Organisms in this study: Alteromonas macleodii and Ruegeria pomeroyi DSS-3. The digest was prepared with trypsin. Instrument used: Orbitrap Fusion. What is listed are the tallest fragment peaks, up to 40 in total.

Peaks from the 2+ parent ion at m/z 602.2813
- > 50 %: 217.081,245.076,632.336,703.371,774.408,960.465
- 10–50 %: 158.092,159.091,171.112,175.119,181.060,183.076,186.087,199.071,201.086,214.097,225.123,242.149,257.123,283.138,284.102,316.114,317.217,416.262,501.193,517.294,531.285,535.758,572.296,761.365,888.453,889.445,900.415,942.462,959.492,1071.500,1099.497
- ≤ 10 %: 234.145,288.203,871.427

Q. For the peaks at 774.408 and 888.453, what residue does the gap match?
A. The difference is 114.045, which corresponds to asparagine (N), residue mass 114.043.

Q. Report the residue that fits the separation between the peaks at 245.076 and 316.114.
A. The peaks are 71.038 apart, matching alanine (A) with residue mass 71.037.

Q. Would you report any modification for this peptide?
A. No, none to report.

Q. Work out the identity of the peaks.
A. y1-NH3 at 158.092, y1 at 175.119, int. EA-H2O at 183.076, int. AN at 186.087, int. EA at 201.086, a2 at 217.081, b2 at 245.076, int. ANA at 257.123, y2 at 288.203, b3 at 316.114, y3 at 416.262, b5 at 501.193, y4 at 531.285, y10-H2O++ at 535.758, y5 at 632.336, y6 at 703.371, y7 at 774.408, y8-NH3 at 871.427, y8 at 888.453, y9-NH3 at 942.462, y9 at 959.492, y10-NH3 at 1071.500

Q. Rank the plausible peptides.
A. DEANAATDQIR
Match probability: 0.99
Looks chimeric with: IQAQDEAEAVK (2+), giving b2 at 242.149, y3 at 317.217, y5 at 517.294, y7 at 761.365, y9 at 960.465